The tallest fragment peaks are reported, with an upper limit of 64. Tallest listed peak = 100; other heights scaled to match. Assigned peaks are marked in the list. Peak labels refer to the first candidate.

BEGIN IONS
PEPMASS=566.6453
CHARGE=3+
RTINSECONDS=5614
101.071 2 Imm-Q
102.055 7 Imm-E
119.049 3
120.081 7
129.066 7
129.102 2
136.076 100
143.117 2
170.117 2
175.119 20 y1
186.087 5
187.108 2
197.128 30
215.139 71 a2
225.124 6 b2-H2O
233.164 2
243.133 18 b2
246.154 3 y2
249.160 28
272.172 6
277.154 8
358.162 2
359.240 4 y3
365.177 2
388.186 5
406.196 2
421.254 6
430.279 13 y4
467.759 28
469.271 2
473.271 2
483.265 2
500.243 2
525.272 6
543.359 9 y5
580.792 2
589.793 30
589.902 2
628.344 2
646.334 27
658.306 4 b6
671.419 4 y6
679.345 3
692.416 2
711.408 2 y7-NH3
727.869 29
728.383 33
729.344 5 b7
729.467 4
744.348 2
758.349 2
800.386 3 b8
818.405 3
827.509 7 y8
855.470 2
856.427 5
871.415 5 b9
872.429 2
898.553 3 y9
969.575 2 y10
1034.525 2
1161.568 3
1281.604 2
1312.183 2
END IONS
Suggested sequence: LEESQAAAAVGQIALAR (confidence 0.99)
Modifications: none | Molecular formula: C72H124N22O25 | Calculated monoisotopic mass: 1696.9108 Da | Precursor mass error: +1.9 ppm | Matched intensity: 31% | Bond coverage: 11 of 16 | Observed mass: 1696.914 Da | Residues the ladder does not order: L1-E2, E3-A6, V10-G11

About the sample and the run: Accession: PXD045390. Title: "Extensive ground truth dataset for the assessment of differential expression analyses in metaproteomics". Proteolysis: trypsin. Setup: Orbitrap Exploris 480, HCD.